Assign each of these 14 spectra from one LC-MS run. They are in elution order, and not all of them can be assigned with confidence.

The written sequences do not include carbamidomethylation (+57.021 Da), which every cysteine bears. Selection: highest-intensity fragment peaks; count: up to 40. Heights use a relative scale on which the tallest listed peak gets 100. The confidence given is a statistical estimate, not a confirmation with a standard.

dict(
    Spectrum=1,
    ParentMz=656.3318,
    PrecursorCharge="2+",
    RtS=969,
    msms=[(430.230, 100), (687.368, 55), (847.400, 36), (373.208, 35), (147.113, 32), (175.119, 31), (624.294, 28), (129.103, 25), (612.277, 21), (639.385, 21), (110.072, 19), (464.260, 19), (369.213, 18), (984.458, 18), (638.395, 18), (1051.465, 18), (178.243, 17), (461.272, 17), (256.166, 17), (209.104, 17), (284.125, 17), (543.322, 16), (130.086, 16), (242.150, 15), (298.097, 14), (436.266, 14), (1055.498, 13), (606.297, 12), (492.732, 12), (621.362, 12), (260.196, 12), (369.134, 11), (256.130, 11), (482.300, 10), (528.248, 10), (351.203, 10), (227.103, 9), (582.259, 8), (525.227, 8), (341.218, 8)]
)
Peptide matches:
1. VGVAHCPESNLK via the M+1 peak - 0.99
Molecular formula: C55H91N17O18S | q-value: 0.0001 | Stretches of unproven order: G2-V3, P7-E8, S9-N10
Interpreted peaks: Imm-H = 110.072, a2 = 129.103, y1-17 = 130.086, y1 = 147.113, int AH = 209.104, int PE = 227.103, b3 = 256.166, y2 = 260.196, int HC = 298.097, int AHC = 369.134, a5 = 436.266, y4 = 461.272, b5 = 464.260, y8^2+ = 492.732, y9^2+ = 528.248, y11^2+ = 606.297, b6 = 624.294, y6 = 687.368, y7 = 847.400, y8 = 984.458, b10 = 1051.465, y9 = 1055.498

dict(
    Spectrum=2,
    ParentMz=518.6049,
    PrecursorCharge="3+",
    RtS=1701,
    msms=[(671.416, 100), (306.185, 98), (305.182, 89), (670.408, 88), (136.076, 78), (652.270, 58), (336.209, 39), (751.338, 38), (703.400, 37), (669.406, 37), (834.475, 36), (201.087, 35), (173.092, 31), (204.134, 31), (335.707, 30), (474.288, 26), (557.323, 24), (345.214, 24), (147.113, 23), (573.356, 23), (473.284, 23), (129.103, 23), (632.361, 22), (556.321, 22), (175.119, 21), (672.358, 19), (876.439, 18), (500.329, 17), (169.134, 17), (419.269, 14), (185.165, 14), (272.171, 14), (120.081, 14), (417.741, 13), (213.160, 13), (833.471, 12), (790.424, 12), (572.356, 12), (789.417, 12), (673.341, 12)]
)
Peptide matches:
1. HAEAGADVVAISSPTK via the M+1 peak - 0.90
Molecular formula: C66H109N19O24 | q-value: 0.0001 | Stretches of unproven order: H1-D7, I11-S13, P14-T15
Interpreted peaks: y1-18 = 129.103, y1 = 147.113, y3 = 345.214, y6 = 632.361, b7 = 652.270, y7 = 703.400, b8 = 751.338

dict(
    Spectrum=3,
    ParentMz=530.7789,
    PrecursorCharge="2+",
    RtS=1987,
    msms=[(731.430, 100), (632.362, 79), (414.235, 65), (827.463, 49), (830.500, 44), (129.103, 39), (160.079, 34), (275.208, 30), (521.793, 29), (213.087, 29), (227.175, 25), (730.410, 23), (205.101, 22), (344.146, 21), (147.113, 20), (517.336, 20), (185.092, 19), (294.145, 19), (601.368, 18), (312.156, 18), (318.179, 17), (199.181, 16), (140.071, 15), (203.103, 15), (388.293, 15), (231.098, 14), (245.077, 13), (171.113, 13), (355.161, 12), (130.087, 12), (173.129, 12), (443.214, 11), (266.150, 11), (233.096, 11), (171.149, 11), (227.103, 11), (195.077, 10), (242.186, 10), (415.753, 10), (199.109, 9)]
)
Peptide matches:
1. MTPEQLAAAK via the M+1 peak - 0.80
Interpreted peaks: y1-18 = 129.103, y1-17 = 130.087, y1 = 147.113, a2 = 205.101, b2 = 233.096, int PEQ = 355.161, y8^2+ = 414.235, y6 = 601.368, y7 = 730.410, y8 = 827.463

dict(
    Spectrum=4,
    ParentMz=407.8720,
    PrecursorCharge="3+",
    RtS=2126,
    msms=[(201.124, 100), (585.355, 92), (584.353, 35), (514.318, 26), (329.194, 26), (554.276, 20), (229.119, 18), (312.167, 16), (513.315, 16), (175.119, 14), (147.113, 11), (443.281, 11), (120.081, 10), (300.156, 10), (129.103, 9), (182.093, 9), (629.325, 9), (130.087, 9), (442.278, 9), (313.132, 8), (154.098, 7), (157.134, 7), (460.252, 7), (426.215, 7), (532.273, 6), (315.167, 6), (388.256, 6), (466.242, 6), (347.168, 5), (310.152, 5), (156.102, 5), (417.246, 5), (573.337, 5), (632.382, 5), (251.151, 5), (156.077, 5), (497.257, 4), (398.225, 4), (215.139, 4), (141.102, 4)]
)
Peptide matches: unidentified

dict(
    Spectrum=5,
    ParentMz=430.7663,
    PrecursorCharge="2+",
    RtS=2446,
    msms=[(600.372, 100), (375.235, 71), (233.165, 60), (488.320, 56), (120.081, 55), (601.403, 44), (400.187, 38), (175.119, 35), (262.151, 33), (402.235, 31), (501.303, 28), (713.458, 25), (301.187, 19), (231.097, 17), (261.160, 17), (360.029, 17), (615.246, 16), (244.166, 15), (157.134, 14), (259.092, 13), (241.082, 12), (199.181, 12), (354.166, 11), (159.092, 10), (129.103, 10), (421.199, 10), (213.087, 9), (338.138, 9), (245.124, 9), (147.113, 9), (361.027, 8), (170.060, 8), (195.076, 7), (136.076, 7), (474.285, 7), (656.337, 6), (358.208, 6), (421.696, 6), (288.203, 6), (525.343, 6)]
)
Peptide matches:
1. FLVVTGPK - 0.99
Molecular formula: C42H69N9O10 | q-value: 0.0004 | Stretches of unproven order: none
Interpreted peaks: Imm-F = 120.081, y1-18 = 129.103, y1 = 147.113, a2 = 233.165, y2 = 244.166, b2 = 261.160, y3 = 301.187, y4 = 402.235, y5 = 501.303, y6 = 600.372, y7 = 713.458

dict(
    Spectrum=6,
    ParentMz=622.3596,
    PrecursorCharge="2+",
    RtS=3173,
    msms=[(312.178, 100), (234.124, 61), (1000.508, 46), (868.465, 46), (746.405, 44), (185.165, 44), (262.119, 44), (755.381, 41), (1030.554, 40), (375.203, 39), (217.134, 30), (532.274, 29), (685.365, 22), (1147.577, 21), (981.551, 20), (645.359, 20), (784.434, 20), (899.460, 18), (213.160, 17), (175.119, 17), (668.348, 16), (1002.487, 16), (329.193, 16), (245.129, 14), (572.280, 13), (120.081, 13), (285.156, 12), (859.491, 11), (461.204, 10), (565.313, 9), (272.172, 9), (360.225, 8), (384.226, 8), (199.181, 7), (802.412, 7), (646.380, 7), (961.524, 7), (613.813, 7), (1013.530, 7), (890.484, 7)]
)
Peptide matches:
1. VLGNITIGDNVK via the M+1 peak - 0.99
Molecular formula: C54H95N15O18 | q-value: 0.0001 | Stretches of unproven order: V1-L2, G3-N4, G8-D9, N10-K12
Interpreted peaks: a2 = 185.165, b2 = 213.160, int LGN = 285.156, y3 = 360.225, b4 = 384.226, y5 = 532.274, y6 = 645.359, y7 = 746.405, y8 = 859.491, y10-17 = 1013.530, y10 = 1030.554

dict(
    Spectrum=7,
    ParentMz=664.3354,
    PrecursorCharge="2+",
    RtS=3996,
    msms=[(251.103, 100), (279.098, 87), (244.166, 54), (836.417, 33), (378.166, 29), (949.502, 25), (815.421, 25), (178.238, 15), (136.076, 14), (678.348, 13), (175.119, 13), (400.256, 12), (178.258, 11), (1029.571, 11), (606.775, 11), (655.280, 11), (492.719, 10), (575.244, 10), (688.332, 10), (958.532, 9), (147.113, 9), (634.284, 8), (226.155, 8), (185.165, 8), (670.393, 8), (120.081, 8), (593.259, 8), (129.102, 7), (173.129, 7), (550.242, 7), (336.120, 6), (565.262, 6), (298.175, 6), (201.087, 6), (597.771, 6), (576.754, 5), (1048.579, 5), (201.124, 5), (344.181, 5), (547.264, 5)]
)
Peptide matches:
1. DYVLGTYDGVPK via the M+1 peak - 0.99
Molecular formula: C61H91N13O20 | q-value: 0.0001 | Stretches of unproven order: D1-Y2, G5-T6, Y7-D8, G9-V10
Interpreted peaks: y1-18 = 129.102, Imm-Y = 136.076, y1 = 147.113, y2-18 = 226.155, y2 = 244.166, a2 = 251.103, b2 = 279.098, int YDG = 336.120, b3 = 378.166, y4 = 400.256, y6 = 678.348, y8 = 836.417, y9 = 949.502

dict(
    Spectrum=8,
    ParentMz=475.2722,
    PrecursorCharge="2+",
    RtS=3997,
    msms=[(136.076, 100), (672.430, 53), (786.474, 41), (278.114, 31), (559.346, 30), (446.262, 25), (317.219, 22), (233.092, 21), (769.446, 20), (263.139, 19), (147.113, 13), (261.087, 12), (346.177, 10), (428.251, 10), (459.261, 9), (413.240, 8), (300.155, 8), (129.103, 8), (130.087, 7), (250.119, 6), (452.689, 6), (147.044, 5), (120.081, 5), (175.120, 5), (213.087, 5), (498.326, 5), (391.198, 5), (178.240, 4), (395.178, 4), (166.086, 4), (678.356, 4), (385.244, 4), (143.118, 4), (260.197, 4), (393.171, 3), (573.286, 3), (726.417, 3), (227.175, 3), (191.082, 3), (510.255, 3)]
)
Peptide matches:
1. YNLLEGIK - 0.99
Molecular formula: C44H72N10O13 | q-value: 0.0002 | From protein: Pyruvate:ferredoxin oxidoreductase (Moth_0064, Q2RMD6) | Stretches of unproven order: none
Interpreted peaks: y1-18 = 129.103, y1-17 = 130.087, Imm-Y = 136.076, y1 = 147.113, int LL = 227.175, a2 = 250.119, y2 = 260.197, b2-17 = 261.087, b2 = 278.114, int LEG = 300.155, y3 = 317.219, b3 = 391.198, int LLEG = 413.240, y4-18 = 428.251, y4 = 446.262, y5 = 559.346, y6 = 672.430, y7-17 = 769.446, y7 = 786.474

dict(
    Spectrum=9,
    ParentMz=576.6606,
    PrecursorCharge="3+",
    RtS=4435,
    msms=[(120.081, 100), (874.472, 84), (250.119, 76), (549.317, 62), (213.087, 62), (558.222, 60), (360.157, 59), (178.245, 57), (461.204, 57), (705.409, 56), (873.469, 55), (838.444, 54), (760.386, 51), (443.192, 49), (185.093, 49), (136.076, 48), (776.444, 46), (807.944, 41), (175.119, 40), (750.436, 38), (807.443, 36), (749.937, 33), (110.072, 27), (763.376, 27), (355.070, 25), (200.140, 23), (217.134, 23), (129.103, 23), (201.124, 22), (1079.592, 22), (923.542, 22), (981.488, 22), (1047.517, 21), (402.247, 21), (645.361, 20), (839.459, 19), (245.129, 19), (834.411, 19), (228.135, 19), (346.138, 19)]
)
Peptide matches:
1. LDNERPLIAGVFINR via the M+1 peak - 0.99
Molecular formula: C77H127N23O22 | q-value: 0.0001 | Stretches of unproven order: N3-L7, I13-N14
Interpreted peaks: Imm-F = 120.081, y1 = 175.119, a2 = 201.124, int AGV = 228.135, y3 = 402.247, y4 = 549.317, y6 = 705.409, y13^2+ = 749.937, y13^2+ isotope = 750.436, y7 = 776.444, y14^2+ = 807.443, y14^2+ isotope = 807.944, b7 = 838.444, b10 = 1079.592

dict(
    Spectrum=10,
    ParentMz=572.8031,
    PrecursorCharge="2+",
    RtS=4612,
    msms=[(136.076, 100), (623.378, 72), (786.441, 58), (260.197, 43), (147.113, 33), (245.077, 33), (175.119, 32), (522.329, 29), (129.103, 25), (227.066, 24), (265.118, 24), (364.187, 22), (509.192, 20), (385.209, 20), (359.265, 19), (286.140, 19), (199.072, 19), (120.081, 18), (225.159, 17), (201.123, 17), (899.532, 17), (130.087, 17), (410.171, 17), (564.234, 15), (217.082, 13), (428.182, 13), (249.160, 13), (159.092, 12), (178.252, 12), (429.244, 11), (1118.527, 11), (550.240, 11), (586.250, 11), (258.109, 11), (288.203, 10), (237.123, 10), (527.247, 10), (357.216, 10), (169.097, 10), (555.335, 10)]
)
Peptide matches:
1. EDLYTYVLK via the M+1 peak - 0.99
Molecular formula: C54H82N10O17 | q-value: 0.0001 | Stretches of unproven order: E1-D2
Interpreted peaks: y1-18 = 129.103, y1-17 = 130.087, Imm-Y = 136.076, y1 = 147.113, a2 = 217.082, b2-18 = 227.066, int YT-28 = 237.123, b2 = 245.077, y2 = 260.197, int YT = 265.118, y3 = 359.265, int TYV = 364.187, y6-17^2+ = 385.209, int YTY-18 = 410.171, int YTY = 428.182, y4 = 522.329, int YTYV = 527.247, y5 = 623.378, y6 = 786.441, y7 = 899.532

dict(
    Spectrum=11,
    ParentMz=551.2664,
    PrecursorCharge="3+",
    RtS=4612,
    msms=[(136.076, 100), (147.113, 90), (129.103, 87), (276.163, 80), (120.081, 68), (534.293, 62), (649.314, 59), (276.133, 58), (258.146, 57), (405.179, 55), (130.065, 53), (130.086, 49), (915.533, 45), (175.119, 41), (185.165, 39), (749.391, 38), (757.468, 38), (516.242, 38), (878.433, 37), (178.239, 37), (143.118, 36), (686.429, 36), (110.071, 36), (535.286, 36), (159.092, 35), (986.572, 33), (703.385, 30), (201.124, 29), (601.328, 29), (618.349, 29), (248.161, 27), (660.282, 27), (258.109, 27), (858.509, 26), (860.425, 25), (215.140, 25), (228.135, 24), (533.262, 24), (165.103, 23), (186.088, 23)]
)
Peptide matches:
1. MDHYILEMQEITK via the M+1 peak - 0.99
Molecular formula: C72H115N17O23S2 | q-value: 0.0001 | From protein: Xylose import ATP-binding protein XylG (xylG, Q2RGX2) | Stretches of unproven order: M1-I5, Q9-I11
Interpreted peaks: Imm-H = 110.071, y1-18 = 129.103, y1-17 = 130.086, Imm-Y = 136.076, y1 = 147.113, y2 = 248.161, y5 = 618.349, b5 = 660.282, y6 = 749.391, y7-18 = 860.425, y7 = 878.433

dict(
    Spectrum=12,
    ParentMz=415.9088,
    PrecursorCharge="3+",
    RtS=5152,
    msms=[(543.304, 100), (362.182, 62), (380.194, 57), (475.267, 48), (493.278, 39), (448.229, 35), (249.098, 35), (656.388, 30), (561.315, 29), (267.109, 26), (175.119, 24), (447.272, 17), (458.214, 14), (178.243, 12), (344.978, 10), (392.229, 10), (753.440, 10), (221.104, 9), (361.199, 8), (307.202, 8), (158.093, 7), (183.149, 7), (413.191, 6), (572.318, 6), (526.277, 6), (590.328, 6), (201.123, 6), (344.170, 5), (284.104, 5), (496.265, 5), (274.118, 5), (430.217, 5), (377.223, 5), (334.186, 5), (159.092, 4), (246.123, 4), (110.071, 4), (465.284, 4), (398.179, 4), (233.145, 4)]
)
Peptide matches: no peptide assigned

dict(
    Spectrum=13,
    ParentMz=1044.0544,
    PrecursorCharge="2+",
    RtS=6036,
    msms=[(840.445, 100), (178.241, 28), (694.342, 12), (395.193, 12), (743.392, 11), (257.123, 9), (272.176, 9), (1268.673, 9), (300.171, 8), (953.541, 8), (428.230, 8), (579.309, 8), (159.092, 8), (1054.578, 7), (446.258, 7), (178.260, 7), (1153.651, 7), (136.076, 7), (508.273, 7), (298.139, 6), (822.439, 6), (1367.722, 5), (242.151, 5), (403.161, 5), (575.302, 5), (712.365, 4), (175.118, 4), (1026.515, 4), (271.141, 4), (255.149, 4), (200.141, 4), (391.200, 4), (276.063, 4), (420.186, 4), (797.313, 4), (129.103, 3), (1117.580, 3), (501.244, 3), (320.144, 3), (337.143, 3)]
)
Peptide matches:
1. WLQQYVDVTLPPAELADK via the M+1 peak - 0.98
Molecular formula: C97H148N22O29 | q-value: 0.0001 | Stretches of unproven order: W1-L2, Q4-V6, P12-A13, L15-K18
Interpreted peaks: y1-18 = 129.103, Imm-Y = 136.076, Imm-W = 159.092, int LQ = 242.151, int QQ = 257.123, a2 = 272.176, int PAE = 298.139, b2 = 300.171, int QYV = 391.200, int PPAE = 395.193, int QQY = 420.186, b3 = 428.230, y4 = 446.258, int PPAEL = 508.273, y5 = 575.302, y7 = 743.392, y8-18 = 822.439, y8 = 840.445, y9 = 953.541, y10 = 1054.578, y11 = 1153.651, y12 = 1268.673

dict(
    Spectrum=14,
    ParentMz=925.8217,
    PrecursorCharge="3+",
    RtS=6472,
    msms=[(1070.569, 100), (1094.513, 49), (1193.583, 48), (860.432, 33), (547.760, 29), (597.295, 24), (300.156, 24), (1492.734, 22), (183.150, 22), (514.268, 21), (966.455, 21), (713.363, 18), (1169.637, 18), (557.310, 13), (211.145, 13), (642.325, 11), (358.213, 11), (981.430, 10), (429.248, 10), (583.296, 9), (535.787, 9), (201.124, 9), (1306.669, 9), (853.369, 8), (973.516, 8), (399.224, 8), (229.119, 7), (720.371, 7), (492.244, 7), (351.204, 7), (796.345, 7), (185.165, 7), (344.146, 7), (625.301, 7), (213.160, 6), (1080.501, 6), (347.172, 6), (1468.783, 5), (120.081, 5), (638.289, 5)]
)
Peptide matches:
1. LDDISHDGLQVIADIVPIFAQYGFK via the M+1 peak - 0.99
Molecular formula: C129H196N30O38 | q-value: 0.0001 | Stretches of unproven order: L1-D2, I4-D7, A13-D14, G23-K25
Interpreted peaks: Imm-F = 120.081, int PI-28 = 183.150, int VI-28 = 185.165, a2 = 201.124, int PI = 211.145, int VI = 213.160, b2 = 229.119, int IAD = 300.156, b3 = 344.146, int FAQ = 347.172, y3 = 351.204, int PIF = 358.213, int VIAD = 399.224, int PIFA = 429.248, y4 = 514.268, y9^2+ = 535.787, b10^2+ = 547.760, int PIFAQ = 557.310, b11^2+ = 597.295, y5-17 = 625.301, y5 = 642.325, y6 = 713.363, int PIFAQY = 720.371, b7 = 796.345, b8 = 853.369, y7 = 860.432, b9 = 966.455, y8 = 973.516, y9 = 1070.569, b10 = 1094.513, y10 = 1169.637, b11 = 1193.583, b12 = 1306.669, y13 = 1468.783, b14 = 1492.734

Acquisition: Organism of origin: Moorella thermoacetica ATCC 39073. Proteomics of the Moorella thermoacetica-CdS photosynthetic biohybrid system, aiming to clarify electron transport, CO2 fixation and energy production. The sample: strain: ATCC 39073. Cleavage enzyme: trypsin. The measurements used Orbitrap Fusion Lumos as the mass spectrometer and HCD for fragmentation.